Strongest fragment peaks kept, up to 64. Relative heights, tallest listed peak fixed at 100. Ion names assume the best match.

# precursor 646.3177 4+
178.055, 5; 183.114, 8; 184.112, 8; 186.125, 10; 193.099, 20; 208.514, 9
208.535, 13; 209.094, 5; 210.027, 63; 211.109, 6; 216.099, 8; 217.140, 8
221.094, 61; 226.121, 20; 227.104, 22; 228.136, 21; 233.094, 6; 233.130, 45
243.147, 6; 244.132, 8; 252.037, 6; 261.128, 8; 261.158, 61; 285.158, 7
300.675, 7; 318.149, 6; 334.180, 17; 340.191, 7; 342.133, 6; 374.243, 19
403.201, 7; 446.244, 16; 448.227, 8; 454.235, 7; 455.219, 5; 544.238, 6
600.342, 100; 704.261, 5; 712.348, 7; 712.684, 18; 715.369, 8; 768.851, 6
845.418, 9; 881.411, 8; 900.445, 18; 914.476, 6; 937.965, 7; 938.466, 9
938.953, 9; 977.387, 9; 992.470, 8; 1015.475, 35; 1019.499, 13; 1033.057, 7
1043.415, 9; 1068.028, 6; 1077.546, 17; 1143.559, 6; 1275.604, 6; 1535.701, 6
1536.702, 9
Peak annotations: 261.158 y2 +NK, 374.243 y3 +I, 600.342 y5 +PE, 300.675 y5 2+, 715.369 y6 +D, 900.445 y8 +GQ, 1015.475 y9 +D, 845.418 y14 2+, 937.965 y16 2+ +GK, 1019.499 y17 2+ +Y, 1068.028 y18 2+ +P, 712.348 y18 3+, 221.094 b2 +YG, 334.180 b3 +L, 448.227 b4 +N, 243.147 y2-H2O, 244.132 y2-NH3, 193.099 a2, 186.125 internal GK, 209.094 internal PE-H2O, 227.104 internal PE, 228.136 internal LN, 233.130 internal PY-CO, 261.128 internal PY, 285.158 internal GLN, 318.149 internal PYG, 340.191 internal PEI, 342.133 internal DPE, 446.244 internal PYGK, 454.235 internal PEIN, 455.219 internal DPEI, 712.684 y18 3+ isotope, 938.466 y16 2+ isotope
Rank 1: YGLNPYGKLSWC(cam)KDGQDPEINK
Est. probability: 99%
Modified residues: carbamidomethylation on C12 | Molecular formula: C115H172N30O36S | Calculated monoisotopic mass: 2581.2271 Da

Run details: Enzyme: trypsin. The instrument was Q Exactive HF, and the fragmentation method was HCD.